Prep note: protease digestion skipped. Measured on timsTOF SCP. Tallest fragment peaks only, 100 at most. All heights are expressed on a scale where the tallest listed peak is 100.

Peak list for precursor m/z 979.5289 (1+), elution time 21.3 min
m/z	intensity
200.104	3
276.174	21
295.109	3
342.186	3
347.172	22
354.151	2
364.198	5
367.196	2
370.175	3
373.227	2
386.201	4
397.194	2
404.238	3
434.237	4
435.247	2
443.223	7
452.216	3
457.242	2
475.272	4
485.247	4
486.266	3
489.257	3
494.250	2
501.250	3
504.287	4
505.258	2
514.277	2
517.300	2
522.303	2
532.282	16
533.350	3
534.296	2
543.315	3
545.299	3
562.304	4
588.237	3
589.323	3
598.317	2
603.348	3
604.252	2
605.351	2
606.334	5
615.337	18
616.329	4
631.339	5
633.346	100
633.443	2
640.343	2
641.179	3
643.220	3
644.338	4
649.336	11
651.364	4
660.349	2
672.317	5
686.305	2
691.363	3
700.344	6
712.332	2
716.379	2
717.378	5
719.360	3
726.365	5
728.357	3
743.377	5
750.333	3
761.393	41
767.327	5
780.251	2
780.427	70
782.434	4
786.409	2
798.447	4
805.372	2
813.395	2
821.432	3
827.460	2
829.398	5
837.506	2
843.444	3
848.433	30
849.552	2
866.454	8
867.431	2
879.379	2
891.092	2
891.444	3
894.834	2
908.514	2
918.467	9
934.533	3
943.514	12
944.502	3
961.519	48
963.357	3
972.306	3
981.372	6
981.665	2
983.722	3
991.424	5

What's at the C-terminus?
Leucine or isoleucine [L/I].

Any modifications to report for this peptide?
No, there is none to report.

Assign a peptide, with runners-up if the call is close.
AQFKGTQSL, probability 99%

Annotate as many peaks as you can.
- 200.104: b2
- 276.174: int FK
- 347.172: b3
- 434.237: int FKGT
- 435.247: int FKGT M+1
- 457.242: b4-H2O
- 475.272: b4
- 504.287: a5
- 505.258: y5
- 514.277: b5-H2O
- 532.282: b5
- 605.351: a6
- 615.337: b6-H2O
- 616.329: b6-NH3
- 633.346: b6
- 743.377: b7-H2O
- 761.393: b7
- 780.427: y7
- 848.433: b8
- 891.444: y8-NH3
- 908.514: y8
- 961.519: prec-H2O

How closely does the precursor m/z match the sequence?
Referenced to the computed m/z of 979.5207, the error is +8.3 ppm.

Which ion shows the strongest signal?
Peak at m/z 633.346, assigned b6: the first 6 residues (AQFKGT), charge 1+.

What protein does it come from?
Protein TASOR (TASOR, Q9UK61), residues 836 to 844.

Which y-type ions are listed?
y5, y7 and y8.